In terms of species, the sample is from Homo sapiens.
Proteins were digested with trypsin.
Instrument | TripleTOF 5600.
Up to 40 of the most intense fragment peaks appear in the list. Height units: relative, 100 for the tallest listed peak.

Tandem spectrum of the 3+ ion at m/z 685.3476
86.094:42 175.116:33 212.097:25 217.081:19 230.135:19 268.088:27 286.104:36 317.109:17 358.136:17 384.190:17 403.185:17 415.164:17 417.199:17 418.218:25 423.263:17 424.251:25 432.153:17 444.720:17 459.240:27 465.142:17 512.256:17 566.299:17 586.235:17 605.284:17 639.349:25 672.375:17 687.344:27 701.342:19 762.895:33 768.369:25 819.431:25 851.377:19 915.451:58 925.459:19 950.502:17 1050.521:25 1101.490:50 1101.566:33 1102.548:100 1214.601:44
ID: DTSLIPNVLWFEYTVTR
Match confidence: 90%
Mods: none
Molecular formula: C96H144N22O28
Explained intensity: 36%
Backbone bonds with an ion: 7 of 16
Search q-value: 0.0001
Protein match: Dolichyldiphosphatase 1 (DOLPP1, Q86YN1)
Taxon: Homo sapiens
Stretches of unproven order: D1-T2, S3-L4, P6-V8, L9-W10, F11-E12, Y13-T16
Annotation:
Imm-L/I: 86.094
y1: 175.116
b2: 217.081
y4-NH3++: 230.135
b3-H2O: 286.104
b4: 417.199
int(IPNV): 424.251
y5: 639.349
y12++: 762.895
y13++: 819.431
y7: 915.451
y9: 1214.601